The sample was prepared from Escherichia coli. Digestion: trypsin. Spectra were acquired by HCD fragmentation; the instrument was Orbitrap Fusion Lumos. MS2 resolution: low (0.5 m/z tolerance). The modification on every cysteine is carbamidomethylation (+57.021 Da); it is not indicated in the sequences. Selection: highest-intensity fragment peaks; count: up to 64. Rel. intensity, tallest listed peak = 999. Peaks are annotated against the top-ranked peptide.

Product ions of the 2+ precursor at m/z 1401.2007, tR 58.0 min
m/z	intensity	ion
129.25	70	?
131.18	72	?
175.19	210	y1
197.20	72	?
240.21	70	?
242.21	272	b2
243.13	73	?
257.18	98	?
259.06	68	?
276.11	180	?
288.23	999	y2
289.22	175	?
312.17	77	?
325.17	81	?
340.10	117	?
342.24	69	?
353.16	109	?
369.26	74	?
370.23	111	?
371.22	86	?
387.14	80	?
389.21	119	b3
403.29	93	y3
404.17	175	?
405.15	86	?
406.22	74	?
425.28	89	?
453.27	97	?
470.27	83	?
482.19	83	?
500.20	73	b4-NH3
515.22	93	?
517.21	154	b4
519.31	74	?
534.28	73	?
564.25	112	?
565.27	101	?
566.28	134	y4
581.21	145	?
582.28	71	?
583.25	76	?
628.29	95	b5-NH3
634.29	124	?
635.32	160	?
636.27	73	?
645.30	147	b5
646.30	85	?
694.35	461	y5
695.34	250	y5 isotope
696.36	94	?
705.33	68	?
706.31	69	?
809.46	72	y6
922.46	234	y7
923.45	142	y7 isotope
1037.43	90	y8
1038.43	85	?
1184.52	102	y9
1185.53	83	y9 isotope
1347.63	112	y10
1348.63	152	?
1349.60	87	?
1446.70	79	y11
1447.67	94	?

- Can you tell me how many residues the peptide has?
  It has 22 residues.

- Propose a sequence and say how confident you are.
  LQM[Oxidation]QQLQQNNIVYFDLDKYDIR
Estimated probability: 0.99

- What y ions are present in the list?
  y1, y2, y3, y4, y5, y6, y7, y8, y9, y10 and y11.

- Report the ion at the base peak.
  The peak at m/z 288.23 belongs to y2, i.e. the last 2 residues (IR), charge 1+.

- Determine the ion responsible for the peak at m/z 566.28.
  The peak at m/z 566.28 is y4: the last 4 residues (YDIR), charge 1+.

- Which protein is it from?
  Peptidoglycan-associated lipoprotein (pal, P0A913), residues 60 to 81.